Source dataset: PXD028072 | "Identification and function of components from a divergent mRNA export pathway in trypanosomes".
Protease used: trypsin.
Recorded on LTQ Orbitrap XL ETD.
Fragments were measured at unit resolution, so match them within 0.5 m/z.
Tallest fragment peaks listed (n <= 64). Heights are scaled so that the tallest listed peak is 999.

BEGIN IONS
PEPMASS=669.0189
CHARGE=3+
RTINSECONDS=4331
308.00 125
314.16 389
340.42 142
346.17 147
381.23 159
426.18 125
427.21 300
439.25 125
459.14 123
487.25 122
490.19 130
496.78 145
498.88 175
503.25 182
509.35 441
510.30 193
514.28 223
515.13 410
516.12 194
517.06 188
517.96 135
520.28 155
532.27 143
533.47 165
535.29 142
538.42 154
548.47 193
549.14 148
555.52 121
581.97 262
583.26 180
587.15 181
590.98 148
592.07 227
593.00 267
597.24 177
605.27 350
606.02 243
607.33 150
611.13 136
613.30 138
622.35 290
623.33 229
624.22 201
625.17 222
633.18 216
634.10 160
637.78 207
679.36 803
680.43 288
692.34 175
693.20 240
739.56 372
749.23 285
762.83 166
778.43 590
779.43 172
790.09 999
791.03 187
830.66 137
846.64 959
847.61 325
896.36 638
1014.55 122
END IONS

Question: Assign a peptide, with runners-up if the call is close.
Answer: DVVITPEMVGSVVGIYNGR [firm]

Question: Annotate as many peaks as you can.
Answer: 314.16 [b3+], 346.17 [y3+], 427.21 [b4+], 509.35 [y4+], 605.27 [y5-NH3+ or b12-H2O++], 607.33 [b6-H2O+], 622.35 [y5+], 679.36 [y6+], 680.43 [y6+ iso1], 692.34 [b14++], 739.56 [y14++], 778.43 [y7+], 779.43 [y7+ iso1], 790.09 [y15++], 830.66 [b16++], 846.64 [y16++], 896.36 [y17++]

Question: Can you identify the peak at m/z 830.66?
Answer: The ion b16++ accounts for m/z 830.66: the first 16 residues (DVVITPEMVGSVVGIY), charge 2+.